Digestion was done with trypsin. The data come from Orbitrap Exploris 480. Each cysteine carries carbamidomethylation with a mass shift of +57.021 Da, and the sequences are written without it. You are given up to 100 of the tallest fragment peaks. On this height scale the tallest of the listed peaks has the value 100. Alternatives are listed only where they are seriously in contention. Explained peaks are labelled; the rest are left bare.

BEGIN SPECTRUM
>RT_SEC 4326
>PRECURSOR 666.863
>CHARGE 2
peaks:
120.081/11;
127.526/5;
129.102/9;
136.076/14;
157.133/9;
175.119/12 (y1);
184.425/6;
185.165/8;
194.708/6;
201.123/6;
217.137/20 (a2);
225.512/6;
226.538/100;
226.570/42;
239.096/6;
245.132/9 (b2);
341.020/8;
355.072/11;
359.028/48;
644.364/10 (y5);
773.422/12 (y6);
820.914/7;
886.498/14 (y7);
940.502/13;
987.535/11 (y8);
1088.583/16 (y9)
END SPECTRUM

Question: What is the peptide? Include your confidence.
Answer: MLTTLEELNLR 0.99

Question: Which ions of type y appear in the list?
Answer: y1, y5, y6, y7, y8 and y9.